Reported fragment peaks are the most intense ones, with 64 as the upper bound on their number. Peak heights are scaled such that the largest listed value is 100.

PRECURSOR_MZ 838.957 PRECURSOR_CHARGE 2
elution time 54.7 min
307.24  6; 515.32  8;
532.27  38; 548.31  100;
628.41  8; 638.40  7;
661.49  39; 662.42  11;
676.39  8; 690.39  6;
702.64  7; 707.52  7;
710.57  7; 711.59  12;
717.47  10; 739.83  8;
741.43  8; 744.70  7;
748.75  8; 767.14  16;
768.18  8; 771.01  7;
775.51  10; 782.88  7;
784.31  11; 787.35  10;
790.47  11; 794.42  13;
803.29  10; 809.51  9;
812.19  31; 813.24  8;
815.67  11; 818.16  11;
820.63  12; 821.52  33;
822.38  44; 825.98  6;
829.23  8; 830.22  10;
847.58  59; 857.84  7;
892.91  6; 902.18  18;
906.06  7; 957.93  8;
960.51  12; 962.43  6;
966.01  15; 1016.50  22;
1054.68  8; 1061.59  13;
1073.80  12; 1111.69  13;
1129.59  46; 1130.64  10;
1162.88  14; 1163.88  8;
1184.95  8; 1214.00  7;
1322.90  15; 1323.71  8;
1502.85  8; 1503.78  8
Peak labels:
y4	548.31
y5 +L	661.49
y6 +E	790.47
y7 +G	847.58
y8 +L	960.51
y9 +T	1061.59
y12 2+ +VC(cam)T	711.59
y14 2+ +AA	782.88
b5	515.32
b7 +TT	717.47
b10 +LGE	1016.50
b11 +L	1129.59
b14 +PYI	1502.85
b11-H2O	1111.69
parent-H2O 2+	830.22
y5 iso1	662.42
b11 iso1	1130.64
b14 iso1	1503.78
Peptide: LAAVC(cam)TTLGELPYIR (0.99)
Mods: carbamidomethylation on C5; Molecular formula: C75H125N19O22S; Calculated mass: 1675.8967 Da; Matched intensity: 43%; From protein: Sec1 family protein (ACA1_328640, L8GQ86); Residues: 1-15; Taxon: Acanthamoeba castellanii; Stretches of unproven order: V4-C5, P12-I14

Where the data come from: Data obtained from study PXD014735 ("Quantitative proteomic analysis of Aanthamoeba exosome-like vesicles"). organism=Acanthamoeba castellanii. The sample: strain: ATCC 30010; material: extracellular vesicles from culture supernatant; medium: PYG medium (proteose peptone yeast extract glucose); extract: exosome-like vesicle protein, trypsin digest, desalted. Peptides were generated by digestion with trypsin. Fragmentation was carried out by CID, with LTQ Orbitrap as the instrument. Low-resolution MS/MS; allow 0.5 m/z on fragment masses.